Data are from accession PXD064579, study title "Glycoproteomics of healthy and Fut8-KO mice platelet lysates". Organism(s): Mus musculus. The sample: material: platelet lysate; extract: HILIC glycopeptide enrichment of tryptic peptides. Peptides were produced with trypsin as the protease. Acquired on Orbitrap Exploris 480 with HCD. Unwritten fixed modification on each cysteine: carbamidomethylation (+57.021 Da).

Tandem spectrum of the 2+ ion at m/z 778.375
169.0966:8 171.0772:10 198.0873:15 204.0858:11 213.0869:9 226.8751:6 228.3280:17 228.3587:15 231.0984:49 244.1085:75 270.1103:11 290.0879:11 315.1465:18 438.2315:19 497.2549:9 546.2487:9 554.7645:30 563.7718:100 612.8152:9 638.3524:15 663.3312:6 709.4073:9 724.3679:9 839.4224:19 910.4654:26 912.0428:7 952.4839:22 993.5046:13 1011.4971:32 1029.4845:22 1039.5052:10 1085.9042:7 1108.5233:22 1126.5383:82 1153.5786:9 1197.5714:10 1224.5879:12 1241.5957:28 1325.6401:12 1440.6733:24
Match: GWAPPDKSISNATDP (confidence 99%)
Molecular formula: C68H102N18O24 | Cleavages seen: 8 of 14 | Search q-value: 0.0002 | Species: Mus musculus | Residues whose order the peaks leave open: G1-W2, P4-I9
Matched peaks:
AP internal 169.10
y2-H2O 213.09
y2 231.10
b2 244.11
b3 315.15
PPDK internal 438.23
y11-H2O^2 563.77
b12^2 612.82
PPDKSI internal 638.35
b13^2 663.33
b9 952.48
y10-H2O 1029.48
b10 1039.51
y11-H2O 1126.54
b11 1153.58
b12 1224.59
y12 1241.60
b13 1325.64
b14 1440.67